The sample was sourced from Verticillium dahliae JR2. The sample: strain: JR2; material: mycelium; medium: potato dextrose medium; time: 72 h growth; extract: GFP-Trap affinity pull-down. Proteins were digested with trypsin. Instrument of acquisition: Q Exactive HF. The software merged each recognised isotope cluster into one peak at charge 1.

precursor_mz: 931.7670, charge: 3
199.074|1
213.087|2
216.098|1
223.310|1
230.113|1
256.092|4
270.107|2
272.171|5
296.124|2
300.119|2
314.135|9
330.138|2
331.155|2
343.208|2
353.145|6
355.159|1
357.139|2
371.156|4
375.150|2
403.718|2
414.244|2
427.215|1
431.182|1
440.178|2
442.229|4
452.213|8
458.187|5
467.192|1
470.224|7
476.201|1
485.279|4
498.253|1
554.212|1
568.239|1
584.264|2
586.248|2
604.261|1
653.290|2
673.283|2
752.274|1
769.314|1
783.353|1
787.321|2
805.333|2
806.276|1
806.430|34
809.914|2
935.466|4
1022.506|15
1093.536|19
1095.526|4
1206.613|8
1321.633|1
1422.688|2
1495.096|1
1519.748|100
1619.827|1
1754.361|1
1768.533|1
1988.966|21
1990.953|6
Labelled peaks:
y2	272.171
y3	343.208
y4	414.244
y5	485.279
y8	806.430
y8(2+)	403.718
y9	935.466
y10	1022.506
y11	1093.536
y12	1206.613
y13	1321.633
y14	1422.688
y15	1519.748
y16(2+)	809.914
y20	1988.966
y22(2+)	1095.526
b4	375.150
b5	476.201
b6	604.261
b8	805.333
b3-H2O	256.092
b4-H2O	357.139
b5-H2O	458.187
b6-H2O	586.248
b7-H2O	673.283
b8-H2O	787.321
internal PD	213.087
internal QS	216.098
internal TQ	230.113
internal PDG	270.107
internal PTD-H2O	296.124
internal PTD	314.135
internal QSN	330.138
internal PDGT	371.156
internal PTDI	427.215
internal PDGTV	470.224
internal PTDIA	498.253
What it could be: {"GSETTQSNPDGTVPTDIASEPSHAAAPR": "confident"}
Formula: C114H181N35O47
Calculated mass: 2792.2849 Da
Bonds covered: 17 of 27
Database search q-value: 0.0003
Neutral mass: 2792.279 Da
Stretches of unproven order: G1-T4, S7-N8, P9-T12, P21-H23, P27-R28